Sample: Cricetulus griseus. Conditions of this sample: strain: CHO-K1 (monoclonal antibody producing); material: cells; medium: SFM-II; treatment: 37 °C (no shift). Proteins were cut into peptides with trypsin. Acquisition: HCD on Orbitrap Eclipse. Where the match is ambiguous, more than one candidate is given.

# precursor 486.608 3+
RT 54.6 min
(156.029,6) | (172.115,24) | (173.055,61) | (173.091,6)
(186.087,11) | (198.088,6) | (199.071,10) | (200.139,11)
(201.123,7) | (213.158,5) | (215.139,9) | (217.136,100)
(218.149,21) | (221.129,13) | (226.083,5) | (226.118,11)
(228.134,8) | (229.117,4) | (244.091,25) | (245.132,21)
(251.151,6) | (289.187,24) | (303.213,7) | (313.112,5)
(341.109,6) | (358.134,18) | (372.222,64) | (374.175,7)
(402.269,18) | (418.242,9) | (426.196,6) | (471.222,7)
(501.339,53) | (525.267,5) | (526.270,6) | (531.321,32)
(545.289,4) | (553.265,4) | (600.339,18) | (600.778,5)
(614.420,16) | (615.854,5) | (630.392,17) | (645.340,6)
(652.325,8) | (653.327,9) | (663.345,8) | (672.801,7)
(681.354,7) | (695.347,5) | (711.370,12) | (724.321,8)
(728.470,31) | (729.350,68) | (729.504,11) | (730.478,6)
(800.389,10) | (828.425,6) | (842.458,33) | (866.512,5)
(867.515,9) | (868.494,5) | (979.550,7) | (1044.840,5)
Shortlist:
* VEHLTTFVLDRK [fairly high]
Elemental formula: C66H108N18O19
Calculated mass: 1456.8038 Da
Explained intensity: 11%
Bonds covered: 7 of 11
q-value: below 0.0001
Residues whose order the peaks leave open: V1-E2, H3-L4, R11-K12
Ion assignments: a2 = 201.123; b2 = 229.117; y2 = 303.213; y3 = 418.242; y4 = 531.321; y5 = 630.392; b6-H2O = 663.345; b6 = 681.354; b7 = 828.425; y8 = 979.550